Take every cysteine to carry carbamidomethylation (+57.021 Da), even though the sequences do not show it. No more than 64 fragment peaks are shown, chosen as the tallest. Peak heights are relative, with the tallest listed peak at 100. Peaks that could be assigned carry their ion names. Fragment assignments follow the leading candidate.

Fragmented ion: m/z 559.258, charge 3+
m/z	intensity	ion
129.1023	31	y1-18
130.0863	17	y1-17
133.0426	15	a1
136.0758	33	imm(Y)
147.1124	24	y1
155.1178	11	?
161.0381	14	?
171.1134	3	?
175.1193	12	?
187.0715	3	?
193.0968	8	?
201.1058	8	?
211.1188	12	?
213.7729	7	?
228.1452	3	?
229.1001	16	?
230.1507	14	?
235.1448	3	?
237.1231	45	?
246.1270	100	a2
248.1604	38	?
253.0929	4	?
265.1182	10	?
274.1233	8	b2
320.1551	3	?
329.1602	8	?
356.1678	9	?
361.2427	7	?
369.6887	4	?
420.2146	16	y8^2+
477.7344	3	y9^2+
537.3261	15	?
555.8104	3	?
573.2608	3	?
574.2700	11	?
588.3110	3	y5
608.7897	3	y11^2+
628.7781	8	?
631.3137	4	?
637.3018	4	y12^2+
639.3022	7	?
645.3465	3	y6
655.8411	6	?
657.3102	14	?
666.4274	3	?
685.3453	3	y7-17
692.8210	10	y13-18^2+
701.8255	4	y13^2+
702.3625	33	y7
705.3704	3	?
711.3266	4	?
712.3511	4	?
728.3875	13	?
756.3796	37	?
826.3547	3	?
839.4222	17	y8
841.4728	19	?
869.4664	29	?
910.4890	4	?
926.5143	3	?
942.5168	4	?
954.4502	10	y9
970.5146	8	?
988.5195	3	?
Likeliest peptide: CIEGYVDHGGNNGRK [secure, 99%]
Calculated mass: 1674.7533 Da
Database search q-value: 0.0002
Protein: Uncharacterized protein (DPMN_153806, A0A9D4FQK8)

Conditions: The sample originates from Dreissena polymorpha. The proteins were cleaved with trypsin. What were the spectra measured on? Q Exactive HF.